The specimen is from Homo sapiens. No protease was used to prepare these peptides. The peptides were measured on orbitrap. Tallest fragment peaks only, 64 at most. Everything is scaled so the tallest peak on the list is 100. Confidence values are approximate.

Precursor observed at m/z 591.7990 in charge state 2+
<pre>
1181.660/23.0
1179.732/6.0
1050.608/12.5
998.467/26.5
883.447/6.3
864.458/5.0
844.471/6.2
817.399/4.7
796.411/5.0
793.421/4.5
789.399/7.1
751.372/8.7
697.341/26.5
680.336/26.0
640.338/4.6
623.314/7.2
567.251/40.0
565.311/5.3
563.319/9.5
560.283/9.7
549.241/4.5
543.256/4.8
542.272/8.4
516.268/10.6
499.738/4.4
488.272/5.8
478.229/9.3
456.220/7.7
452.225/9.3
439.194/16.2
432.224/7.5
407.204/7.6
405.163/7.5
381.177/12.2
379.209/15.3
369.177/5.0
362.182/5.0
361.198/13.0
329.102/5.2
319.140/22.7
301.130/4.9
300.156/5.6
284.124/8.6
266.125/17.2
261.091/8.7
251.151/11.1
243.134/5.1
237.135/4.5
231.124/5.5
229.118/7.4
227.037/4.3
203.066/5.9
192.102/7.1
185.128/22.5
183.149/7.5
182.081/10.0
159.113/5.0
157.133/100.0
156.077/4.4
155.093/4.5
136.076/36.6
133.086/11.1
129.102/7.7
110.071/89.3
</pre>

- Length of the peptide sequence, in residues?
  The peptide has 10 residues.

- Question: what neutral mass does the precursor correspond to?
  1181.583 Da, i.e. (m/z − 1.00728) × 2.

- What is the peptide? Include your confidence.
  {"AIDSVHQLHY": "near certain"}

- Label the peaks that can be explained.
  H immonium = 110.071 | Y immonium = 136.076 | a2 = 157.133 | y1 = 182.081 | b2 = 185.128 | int DS = 203.066 | int ID = 229.118 | int VH = 237.135 | int LH = 251.151 | int HQ = 266.125 | b3 = 300.156 | y2-H2O = 301.130 | y2 = 319.140 | b4-H2O = 369.177 | int HQL = 379.209 | y3 = 432.224 | int DSVH = 439.194 | int SVHQ = 452.225 | y8^2 = 499.738 | int HQLH = 516.268 | y4-H2O = 542.272 | y4-NH3 = 543.256 | y4 = 560.283 | b6 = 623.314 | y5 = 697.341 | b7 = 751.372 | y6 = 796.411 | b8 = 864.458 | y7 = 883.447 | y8 = 998.467

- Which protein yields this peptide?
  Serine/threonine-protein kinase MRCK alpha (CDC42BPA, Q5VT25), residues 188 to 197.

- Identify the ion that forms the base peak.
  You are looking at a2 at m/z 157.133, which corresponds to the first 2 residues (AI), charge 1+, minus CO.

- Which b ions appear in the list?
  b2, b3, b6, b7 and b8.